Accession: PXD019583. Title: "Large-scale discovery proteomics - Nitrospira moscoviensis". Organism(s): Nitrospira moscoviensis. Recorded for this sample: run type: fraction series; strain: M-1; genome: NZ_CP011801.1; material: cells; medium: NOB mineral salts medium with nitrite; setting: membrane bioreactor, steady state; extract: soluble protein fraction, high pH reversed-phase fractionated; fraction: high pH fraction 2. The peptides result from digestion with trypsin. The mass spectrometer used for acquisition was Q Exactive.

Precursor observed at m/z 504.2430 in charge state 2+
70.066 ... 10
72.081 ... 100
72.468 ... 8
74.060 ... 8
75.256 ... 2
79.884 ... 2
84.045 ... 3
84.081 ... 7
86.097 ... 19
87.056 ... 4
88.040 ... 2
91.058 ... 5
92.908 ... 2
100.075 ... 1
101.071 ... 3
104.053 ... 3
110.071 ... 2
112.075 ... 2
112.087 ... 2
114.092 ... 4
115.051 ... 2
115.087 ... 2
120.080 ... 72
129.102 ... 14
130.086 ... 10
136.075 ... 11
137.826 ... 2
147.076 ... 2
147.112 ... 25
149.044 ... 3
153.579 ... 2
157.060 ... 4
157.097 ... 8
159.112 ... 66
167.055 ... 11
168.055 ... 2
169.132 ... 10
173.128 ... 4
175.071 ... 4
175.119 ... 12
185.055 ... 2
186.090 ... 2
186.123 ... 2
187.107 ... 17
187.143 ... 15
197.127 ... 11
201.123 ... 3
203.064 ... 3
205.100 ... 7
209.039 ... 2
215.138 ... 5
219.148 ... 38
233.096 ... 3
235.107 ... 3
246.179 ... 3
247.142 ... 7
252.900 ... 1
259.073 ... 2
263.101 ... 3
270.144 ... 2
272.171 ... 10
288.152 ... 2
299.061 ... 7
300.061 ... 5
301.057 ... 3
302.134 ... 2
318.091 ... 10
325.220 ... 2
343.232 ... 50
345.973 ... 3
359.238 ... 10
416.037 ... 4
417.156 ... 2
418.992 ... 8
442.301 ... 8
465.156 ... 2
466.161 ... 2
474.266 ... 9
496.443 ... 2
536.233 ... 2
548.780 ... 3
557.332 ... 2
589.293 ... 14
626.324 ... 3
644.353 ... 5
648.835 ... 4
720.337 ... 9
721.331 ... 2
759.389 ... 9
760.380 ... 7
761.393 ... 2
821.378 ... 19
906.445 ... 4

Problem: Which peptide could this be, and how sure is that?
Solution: SVTMDDLAR (confidence 0.99)

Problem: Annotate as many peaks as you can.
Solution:
175.119 y1
359.238 y3
474.266 y4
589.293 y5
720.337 y6
821.378 y7
187.107 b2
288.152 b3
270.144 b3-18
159.112 a2
72.081 Imm-V
74.060 Imm-T
86.097 Imm-L/I
88.040 Imm-D
104.053 Imm-M
112.087 Imm-R-17

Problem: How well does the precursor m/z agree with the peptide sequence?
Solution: m/z (calc) = 504.2449; error = -3.9 ppm.

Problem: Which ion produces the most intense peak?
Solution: m/z 72.081: Imm-V, the immonium ion of valine.